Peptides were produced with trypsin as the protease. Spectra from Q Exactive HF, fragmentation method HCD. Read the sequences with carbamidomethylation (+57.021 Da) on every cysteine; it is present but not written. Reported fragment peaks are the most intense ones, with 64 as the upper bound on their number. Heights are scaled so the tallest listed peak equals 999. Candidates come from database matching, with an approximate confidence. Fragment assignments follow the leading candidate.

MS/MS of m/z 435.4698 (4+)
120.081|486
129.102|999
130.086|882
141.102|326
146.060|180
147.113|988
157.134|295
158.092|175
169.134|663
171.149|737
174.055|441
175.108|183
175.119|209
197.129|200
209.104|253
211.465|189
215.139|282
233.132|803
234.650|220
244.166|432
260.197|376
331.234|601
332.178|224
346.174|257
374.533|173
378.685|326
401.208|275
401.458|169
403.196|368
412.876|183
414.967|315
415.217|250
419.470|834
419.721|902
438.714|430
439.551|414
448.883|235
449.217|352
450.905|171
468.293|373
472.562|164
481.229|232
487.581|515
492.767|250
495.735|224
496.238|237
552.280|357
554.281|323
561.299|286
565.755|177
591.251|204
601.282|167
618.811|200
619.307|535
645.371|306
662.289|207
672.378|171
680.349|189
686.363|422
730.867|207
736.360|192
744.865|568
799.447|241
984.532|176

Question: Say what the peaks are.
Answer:
147.113 y(1)
260.197 y(2)
331.234 y(3)
468.293 y(4)
234.650 y(4)++
686.363 y(5)
799.447 y(6)
984.532 y(8)
492.767 y(8)++
561.299 y(9)++
374.533 y(9)+++
618.811 y(10)++
412.876 y(10)+++
129.102 y(1)-H2O
130.086 y(1)-NH3
730.867 y(12)-H2O++
197.129 b(2)-CH4SO
554.281 b(5)-CH4SO
233.132 a(2)
419.470 p-CH4SO++++
403.196 int. ALW(diox)
419.721 p-CH4SO++++ iso1

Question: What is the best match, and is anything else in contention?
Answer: M(ox)IELDHNALW(diox)HALK
Reliability: 90%
Competing matches: -